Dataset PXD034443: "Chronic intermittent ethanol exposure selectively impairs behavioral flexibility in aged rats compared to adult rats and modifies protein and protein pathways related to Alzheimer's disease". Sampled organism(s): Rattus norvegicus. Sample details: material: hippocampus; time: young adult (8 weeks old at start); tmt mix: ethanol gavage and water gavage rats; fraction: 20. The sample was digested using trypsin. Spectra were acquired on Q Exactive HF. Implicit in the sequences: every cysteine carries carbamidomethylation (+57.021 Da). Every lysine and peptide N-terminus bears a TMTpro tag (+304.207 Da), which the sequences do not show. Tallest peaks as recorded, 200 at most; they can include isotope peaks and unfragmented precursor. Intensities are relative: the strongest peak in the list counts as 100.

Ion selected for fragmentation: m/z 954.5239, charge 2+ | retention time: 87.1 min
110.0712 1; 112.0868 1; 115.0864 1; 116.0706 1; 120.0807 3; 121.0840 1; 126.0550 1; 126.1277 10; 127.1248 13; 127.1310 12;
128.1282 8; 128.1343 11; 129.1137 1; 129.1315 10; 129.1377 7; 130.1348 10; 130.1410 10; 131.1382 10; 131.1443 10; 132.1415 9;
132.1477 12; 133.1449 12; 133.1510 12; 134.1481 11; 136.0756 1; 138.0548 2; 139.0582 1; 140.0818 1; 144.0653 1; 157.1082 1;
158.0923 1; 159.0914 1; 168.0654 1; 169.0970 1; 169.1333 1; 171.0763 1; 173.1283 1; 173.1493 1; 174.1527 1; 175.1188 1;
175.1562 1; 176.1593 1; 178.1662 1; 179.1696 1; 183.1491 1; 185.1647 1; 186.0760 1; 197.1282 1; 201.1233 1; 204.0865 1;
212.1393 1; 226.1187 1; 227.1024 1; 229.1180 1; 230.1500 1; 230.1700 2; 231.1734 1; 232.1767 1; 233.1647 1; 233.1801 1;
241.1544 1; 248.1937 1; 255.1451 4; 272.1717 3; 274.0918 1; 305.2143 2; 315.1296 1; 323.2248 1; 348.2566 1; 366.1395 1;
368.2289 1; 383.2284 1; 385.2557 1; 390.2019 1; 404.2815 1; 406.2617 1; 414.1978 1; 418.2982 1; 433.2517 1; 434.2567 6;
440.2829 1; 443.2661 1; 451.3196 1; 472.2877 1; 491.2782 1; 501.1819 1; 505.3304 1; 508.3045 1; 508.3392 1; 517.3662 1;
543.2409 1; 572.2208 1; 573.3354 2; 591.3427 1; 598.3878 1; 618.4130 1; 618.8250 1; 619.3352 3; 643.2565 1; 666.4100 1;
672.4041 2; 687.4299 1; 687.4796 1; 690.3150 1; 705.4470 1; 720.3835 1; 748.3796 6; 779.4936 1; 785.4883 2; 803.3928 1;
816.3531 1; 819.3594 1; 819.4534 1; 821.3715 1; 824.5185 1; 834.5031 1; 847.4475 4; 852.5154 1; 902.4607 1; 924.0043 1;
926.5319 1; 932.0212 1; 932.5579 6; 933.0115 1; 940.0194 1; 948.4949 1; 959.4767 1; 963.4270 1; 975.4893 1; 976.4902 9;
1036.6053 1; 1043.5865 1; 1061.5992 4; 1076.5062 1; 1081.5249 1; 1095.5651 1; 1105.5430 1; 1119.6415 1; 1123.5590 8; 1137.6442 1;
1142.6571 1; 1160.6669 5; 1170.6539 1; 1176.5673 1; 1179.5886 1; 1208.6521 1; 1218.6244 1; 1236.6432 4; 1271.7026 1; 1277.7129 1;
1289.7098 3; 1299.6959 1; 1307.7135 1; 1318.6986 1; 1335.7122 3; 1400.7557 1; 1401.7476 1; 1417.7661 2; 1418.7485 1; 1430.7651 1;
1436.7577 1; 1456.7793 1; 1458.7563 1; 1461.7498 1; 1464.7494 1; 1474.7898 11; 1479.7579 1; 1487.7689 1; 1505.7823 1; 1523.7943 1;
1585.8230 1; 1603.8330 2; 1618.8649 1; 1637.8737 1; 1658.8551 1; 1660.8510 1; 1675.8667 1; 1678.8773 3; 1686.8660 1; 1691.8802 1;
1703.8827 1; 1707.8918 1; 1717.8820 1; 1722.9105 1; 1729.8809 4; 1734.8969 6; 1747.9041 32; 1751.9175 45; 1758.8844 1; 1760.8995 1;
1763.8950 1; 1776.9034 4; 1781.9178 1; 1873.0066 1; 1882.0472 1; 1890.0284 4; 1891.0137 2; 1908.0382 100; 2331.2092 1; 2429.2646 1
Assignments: y1 = 175.1188; y2 = 272.1717; y3 = 385.2557; y4 = 472.2877; y5 = 573.3354; y6 = 672.4041; y7 = 785.4883; y8 = 932.5579; y9 = 1061.5992; y10 = 1160.6669; y11 = 1289.7098; y12 = 1417.7661; y13 = 1474.7898; b1 = 434.2567; b2 = 491.2782; b3 = 619.3352; b4 = 748.3796; b5 = 847.4475; b6 = 976.4902; b7 = 1123.5590; b8 = 1236.6432; b9 = 1335.7122; b10 = 1436.7577; b11 = 1523.7943; y1-H2O = 157.1082; y1-NH3 = 158.0923; y2-NH3 = 255.1451; y3-NH3 = 368.2289; y9-H2O = 1043.5865; y10-H2O = 1142.6571; y11-H2O = 1271.7026; y13-H2O = 1456.7793; b7-H2O = 1105.5430; b8-H2O = 1218.6244; b10-H2O = 1418.7485; b11-H2O = 1505.7823; b12-H2O = 1618.8649; a1 = 406.2617; a3 = 591.3427; a4 = 720.3835; a5 = 819.4534; a6 = 948.4949; a7 = 1095.5651; a8 = 1208.6521; a9 = 1307.7135; p = 1908.0382; internal-GQE = 315.1296; internal-EFL = 390.2019; internal-GQEV = 414.1978; immonium R-NH3 = 112.0868; immonium F = 120.0807; immonium R = 129.1137; whole tag = 305.2143; tag reporter = 126.1277; tag reporter = 127.1248; tag reporter = 127.1310; tag reporter = 128.1282; tag reporter = 128.1343; tag reporter = 129.1315; tag reporter = 129.1377; tag reporter = 130.1348; tag reporter = 130.1410; tag reporter = 131.1382; tag reporter = 131.1443; tag reporter = 132.1415; tag reporter = 132.1477; tag reporter = 133.1449; tag reporter = 133.1510; tag reporter = 134.1481; immonium F 13C = 121.0840
Sequences that fit: {"EGQEVEFLVTSLPR": 0.99}
Modifications: only the fixed ones
Chemical formula: C79[13C]7H139N19[15N]2O27
Monoisotopic mass: 1907.0325 Da
Share of listed intensity explained: 72%
Backbone bonds with an ion: 13 of 13
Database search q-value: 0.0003
Species: Rattus norvegicus
Observed mass: 1907.033 Da
Stretches of unproven order: none